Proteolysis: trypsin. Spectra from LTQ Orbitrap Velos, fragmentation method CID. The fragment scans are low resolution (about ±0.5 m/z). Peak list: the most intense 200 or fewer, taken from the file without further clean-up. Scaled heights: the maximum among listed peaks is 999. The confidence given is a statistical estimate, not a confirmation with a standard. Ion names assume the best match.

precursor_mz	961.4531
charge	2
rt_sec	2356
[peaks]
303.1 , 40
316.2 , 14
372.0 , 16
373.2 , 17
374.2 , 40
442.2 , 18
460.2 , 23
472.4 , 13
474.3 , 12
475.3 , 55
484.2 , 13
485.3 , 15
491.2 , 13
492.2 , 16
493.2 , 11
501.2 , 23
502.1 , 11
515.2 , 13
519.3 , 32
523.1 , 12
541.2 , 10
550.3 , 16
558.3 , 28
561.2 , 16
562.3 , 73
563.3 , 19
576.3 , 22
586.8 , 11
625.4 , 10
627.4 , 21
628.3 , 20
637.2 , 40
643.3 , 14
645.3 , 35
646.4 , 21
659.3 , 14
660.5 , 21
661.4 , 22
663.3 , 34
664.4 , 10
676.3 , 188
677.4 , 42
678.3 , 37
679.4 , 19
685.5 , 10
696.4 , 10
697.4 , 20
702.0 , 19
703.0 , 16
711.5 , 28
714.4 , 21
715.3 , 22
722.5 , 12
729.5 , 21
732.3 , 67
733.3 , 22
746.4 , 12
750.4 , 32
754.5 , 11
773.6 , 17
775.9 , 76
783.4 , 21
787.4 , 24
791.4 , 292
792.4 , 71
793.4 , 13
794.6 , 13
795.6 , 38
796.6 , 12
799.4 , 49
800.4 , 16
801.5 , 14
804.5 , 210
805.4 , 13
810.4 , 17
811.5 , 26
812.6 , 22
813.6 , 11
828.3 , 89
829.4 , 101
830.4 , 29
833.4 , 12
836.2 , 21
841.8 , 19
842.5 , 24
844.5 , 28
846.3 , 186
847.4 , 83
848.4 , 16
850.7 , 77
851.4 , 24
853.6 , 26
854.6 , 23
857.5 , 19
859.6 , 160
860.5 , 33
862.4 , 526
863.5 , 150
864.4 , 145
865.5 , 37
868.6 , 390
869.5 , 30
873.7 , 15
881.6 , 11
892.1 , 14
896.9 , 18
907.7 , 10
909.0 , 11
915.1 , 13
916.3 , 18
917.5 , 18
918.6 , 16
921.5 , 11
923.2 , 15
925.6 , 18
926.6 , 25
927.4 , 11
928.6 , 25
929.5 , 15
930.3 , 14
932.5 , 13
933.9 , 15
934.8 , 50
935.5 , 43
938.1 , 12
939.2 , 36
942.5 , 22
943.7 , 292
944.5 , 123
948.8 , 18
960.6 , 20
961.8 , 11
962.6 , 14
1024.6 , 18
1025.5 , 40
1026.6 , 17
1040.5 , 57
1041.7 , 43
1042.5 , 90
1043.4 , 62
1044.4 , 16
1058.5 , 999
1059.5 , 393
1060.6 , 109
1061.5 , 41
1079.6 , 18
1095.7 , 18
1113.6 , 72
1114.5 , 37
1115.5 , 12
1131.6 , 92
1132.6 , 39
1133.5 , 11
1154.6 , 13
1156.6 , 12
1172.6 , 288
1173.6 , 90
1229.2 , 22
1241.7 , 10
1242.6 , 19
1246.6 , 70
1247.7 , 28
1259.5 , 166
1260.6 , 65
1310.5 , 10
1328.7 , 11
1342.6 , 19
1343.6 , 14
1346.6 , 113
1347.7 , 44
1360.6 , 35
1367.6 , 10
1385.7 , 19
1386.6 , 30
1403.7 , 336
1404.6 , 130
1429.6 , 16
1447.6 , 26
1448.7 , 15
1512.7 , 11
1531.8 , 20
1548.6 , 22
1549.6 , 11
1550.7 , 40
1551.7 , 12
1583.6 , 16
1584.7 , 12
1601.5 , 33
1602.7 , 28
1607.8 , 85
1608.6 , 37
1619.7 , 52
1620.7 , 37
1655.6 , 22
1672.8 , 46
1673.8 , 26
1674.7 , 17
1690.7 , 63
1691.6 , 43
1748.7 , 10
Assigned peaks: [(303.1, "y3"), (374.2, "y4"), (475.3, "y5"), (562.3, "y6"), (676.3, "y7"), (791.4, "y8"), (862.4, "y9"), (1058.5, "y11"), (1172.6, "y12"), (1259.5, "y13"), (1346.6, "y14"), (1403.7, "y15"), (1550.7, "y16"), (1607.8, "y17"), (804.5, "y17^2"), (868.6, "y18^2"), (519.3, "b5"), (576.3, "b6"), (663.3, "b7"), (750.4, "b8"), (864.4, "b9"), (1060.6, "b11"), (1131.6, "b12"), (1246.6, "b13"), (1360.6, "b14"), (1447.6, "b15"), (1548.6, "b16"), (1619.7, "b17"), (1690.7, "b18"), (844.5, "y9-18"), (1040.5, "y11-18"), (1386.6, "y15-17"), (859.6, "y18-18^2"), (501.2, "b5-18"), (558.3, "b6-18"), (645.3, "b7-18"), (732.3, "b8-18"), (846.3, "b9-18"), (1042.5, "b11-18"), (1113.6, "b12-18"), (1531.8, "b16-17"), (1672.8, "b18-18"), (502.1, "b5-18+i"), (563.3, "y6+i"), (664.4, "b7+i"), (677.4, "y7+i"), (792.4, "y8+i"), (863.5, "y9+i"), (865.5, "b9+i"), (1059.5, "y11+i"), (1061.5, "b11+i"), (1132.6, "b12+i"), (1173.6, "y12+i"), (1247.7, "b13+i"), (1260.6, "y13+i"), (1347.7, "y14+i"), (1404.6, "y15+i"), (1448.7, "b15+i"), (1549.6, "b16+i"), (1551.7, "y16+i"), (1608.6, "y17+i"), (1620.7, "b17+i"), (1691.6, "b18+i")]
What it could be: {"SVQGFGSSNPVADNSTAAGR": "99%"}
Chemical formula: C78H124N26O31
Monoisotopic mass: 1920.8926 Da
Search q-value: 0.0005
Neutral mass: 1920.892 Da
Residues whose order the peaks leave open: S1-V2, P10-V11, G19-R20